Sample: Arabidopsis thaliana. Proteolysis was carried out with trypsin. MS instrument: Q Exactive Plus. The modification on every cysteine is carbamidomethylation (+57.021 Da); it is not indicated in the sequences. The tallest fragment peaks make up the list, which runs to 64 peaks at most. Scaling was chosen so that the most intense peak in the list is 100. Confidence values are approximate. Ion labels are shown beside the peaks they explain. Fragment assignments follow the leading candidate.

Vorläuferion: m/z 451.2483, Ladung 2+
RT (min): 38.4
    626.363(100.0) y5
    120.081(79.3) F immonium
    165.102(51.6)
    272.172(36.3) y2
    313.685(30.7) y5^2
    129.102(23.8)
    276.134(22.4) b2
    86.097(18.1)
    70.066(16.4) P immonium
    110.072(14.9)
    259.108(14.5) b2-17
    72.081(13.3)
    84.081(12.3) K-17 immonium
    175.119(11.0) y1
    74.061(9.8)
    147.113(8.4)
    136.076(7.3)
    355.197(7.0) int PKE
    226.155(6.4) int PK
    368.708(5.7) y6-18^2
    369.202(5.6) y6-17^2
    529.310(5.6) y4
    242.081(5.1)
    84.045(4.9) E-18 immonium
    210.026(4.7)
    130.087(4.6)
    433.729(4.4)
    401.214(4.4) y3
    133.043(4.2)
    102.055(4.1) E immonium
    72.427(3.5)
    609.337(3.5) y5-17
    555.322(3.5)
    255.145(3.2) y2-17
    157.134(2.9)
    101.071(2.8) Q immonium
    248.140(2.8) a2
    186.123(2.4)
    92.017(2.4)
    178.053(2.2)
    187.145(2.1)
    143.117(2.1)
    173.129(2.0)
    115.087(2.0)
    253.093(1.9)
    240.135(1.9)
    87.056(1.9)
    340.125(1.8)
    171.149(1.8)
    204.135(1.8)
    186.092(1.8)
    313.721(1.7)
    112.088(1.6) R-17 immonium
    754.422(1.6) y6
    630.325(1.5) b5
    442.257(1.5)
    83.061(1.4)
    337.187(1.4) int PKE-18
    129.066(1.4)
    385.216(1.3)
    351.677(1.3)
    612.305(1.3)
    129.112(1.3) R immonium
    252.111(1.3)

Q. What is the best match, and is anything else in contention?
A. FQPKEPR
How sure: confident, 99%

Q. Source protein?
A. 1-aminocyclopropane-1-carboxylate oxidase 2 (ACO2, Q41931), residues 292 to 298; number of other genes with the same peptide: 4.

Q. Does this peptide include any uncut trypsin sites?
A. missed=1; after K4.

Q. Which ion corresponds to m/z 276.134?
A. m/z 276.134: b2, the first 2 residues (FQ), charge 1+.

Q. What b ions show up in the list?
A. b2 and b5.